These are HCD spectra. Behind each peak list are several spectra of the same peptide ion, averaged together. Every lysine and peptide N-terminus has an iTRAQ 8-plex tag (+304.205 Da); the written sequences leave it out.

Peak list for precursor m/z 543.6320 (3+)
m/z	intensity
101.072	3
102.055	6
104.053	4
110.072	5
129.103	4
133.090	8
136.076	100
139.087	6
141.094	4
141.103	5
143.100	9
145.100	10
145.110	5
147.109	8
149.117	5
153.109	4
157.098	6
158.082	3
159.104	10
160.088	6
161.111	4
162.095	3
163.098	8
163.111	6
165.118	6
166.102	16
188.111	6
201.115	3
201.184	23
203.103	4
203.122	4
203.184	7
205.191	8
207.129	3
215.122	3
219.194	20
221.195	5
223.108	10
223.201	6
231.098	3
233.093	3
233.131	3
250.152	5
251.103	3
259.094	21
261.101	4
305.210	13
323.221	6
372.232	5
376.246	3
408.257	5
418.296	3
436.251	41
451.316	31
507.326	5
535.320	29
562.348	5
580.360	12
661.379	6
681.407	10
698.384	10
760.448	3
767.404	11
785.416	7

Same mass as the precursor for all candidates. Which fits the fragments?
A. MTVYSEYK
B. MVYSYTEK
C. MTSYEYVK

Option B, MVYSYTEK.

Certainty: almost certain, 99%
Assignments: 451.32 y1, 580.36 y2, 681.41 y3, 436.25 b1, 535.32 b2, 698.38 b3, 785.42 b4, 562.35 y2-H2O, 767.40 b4-H2O, 408.26 a1, 507.33 a2, 203.10 int TE-CO, 223.11 int YS-CO, 231.10 int TE, 233.09 int YS-H2O, 251.10 int YS, 102.06 immonium E, 104.05 immonium M, 136.08 immonium Y, 305.21 intact tag